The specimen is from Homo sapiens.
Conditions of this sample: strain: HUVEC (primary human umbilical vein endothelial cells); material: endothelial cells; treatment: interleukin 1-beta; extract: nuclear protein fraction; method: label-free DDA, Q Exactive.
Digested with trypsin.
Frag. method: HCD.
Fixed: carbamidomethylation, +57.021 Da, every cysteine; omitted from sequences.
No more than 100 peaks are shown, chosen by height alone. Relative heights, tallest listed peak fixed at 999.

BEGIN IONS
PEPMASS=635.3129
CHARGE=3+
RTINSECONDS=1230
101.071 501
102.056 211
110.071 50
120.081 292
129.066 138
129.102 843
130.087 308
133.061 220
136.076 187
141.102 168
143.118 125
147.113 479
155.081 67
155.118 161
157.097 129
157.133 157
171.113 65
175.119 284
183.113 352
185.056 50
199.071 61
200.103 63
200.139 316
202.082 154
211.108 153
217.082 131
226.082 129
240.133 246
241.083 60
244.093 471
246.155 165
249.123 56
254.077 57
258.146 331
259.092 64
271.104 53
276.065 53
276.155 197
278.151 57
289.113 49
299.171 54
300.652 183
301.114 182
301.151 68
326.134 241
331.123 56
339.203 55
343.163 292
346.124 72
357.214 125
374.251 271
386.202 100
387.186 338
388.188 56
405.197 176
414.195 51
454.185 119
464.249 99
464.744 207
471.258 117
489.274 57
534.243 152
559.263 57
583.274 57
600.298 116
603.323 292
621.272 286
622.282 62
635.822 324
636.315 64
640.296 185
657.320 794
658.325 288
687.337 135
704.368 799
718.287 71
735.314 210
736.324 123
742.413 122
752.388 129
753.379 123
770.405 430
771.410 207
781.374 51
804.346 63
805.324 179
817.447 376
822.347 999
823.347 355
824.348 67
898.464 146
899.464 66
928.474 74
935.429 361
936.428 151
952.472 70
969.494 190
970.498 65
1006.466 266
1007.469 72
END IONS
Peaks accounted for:
| m/z | ion |
|---|---|
| 147.113 | y1 |
| 276.155 | y2 |
| 405.197 | y3 |
| 534.243 | y4 |
| 621.272 | y5 |
| 735.314 | y6 |
| 822.347 | y7 |
| 935.429 | y8 |
| 1006.466 | y9 |
| 258.146 | b2 |
| 357.214 | b3 |
| 471.258 | b4 |
| 600.298 | b5 |
| 300.652 | b5++ |
| 657.320 | b6 |
| 770.405 | b7 |
| 898.464 | b8 |
| 969.494 | b9 |
| 129.102 | y1-H2O |
| 130.087 | y1-NH3 |
| 387.186 | y3-H2O |
| 718.287 | y6-NH3 |
| 805.324 | y7-NH3 |
| 240.133 | b2-H2O |
| 339.203 | b3-H2O |
| 583.274 | b5-NH3 |
| 640.296 | b6-NH3 |
| 752.388 | b7-H2O |
| 753.379 | b7-NH3 |
| 952.472 | b9-NH3 |
| 742.413 | a7 |
| 143.118 | int. GI-CO |
| 171.113 | int. GI |
| 199.071 | int. SE-H2O |
| 200.103 | int. QA |
| 202.082 | int. SN |
| 217.082 | int. SE |
| 226.082 | int. NE-H2O |
| 241.083 | int. EE-H2O |
| 244.093 | int. NE |
| 259.092 | int. EE |
| 271.104 | int. SNS-H2O |
| 289.113 | int. SNS |
| 299.171 | int. GIQ |
| 301.114 | int. NEG |
| 331.123 | int. NSE |
| 343.163 | int. EVN |
| 346.124 | int. SEE |
| 386.202 | int. ALSN |
| 414.195 | int. NEGI |
| 101.071 | imm Q |
| 102.056 | imm E |
| 301.151 | b5++ iso1 |
| 388.188 | y3-H2O iso1 |
| 658.325 | b6 iso1 |
| 736.324 | y6 iso1 |
| 771.410 | b7 iso1 |
| 823.347 | y7 iso1 |
| 824.348 | y7 iso2 |
| 899.464 | b8 iso1 |
| 936.428 | y8 iso1 |
| 970.498 | b9 iso1 |
| 1007.469 | y9 iso1 |
Top candidate: KEVNEGIQALSNSEEEK
Confidence: 99%
Modified residues: none
Formula: C78H130N22O33
Explained intensity: 67%
Organism: Homo sapiens
Order not fixed by the main ion series: K1-E2